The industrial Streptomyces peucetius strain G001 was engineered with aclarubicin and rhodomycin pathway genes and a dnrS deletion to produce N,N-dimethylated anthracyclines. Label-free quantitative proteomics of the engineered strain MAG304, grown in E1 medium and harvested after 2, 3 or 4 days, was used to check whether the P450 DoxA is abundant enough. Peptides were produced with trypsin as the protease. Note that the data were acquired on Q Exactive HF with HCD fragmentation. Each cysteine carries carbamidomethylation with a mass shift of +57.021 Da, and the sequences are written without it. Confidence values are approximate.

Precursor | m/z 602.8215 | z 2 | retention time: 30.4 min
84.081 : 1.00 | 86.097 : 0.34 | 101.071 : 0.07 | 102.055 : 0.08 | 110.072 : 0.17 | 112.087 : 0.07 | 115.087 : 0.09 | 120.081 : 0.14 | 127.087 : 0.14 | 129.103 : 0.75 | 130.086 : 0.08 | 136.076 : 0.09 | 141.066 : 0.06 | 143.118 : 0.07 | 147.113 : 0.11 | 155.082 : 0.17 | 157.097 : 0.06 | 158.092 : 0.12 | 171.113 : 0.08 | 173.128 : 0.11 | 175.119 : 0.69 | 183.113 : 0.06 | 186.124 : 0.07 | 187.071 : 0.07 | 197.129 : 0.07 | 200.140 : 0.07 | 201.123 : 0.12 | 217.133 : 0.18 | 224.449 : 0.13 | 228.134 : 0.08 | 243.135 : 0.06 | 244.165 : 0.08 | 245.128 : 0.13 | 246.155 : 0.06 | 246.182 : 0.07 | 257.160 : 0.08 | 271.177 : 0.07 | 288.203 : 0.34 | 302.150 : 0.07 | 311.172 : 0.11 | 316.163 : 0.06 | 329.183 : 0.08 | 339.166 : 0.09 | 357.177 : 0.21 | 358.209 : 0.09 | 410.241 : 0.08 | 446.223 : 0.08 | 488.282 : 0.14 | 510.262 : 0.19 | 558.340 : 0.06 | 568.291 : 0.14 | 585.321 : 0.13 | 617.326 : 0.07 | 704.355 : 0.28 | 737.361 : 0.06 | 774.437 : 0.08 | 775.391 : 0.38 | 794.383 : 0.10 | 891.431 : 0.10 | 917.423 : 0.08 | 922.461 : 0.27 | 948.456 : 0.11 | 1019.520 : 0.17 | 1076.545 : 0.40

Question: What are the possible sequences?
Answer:
  KGPFASEAELR (confidence 0.99)

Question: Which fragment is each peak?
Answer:
imm(K-NH3) 84.08
imm(L/I) 86.10
imm(E) 102.06
imm(R-NH3) 112.09
imm(F) 120.08
y(1)-NH3 158.09
y(1) 175.12
b(2) 186.12
y(2)-NH3 271.18
y(2) 288.20
int(GPF) 302.15
int(PFA) 316.16
y(4) 488.28
y(9)++ 510.26
y(5) 617.33
y(6) 704.36
y(7) 775.39
y(8) 922.46
y(9) 1019.52
y(10) 1076.55
Likely co-fragmented peptide: VGVGPGSICTTR [z=2] - b(2) 157.10, b(5) 410.24, y(6) 737.36, y(7) 794.38, y(8) 891.43, y(9) 948.46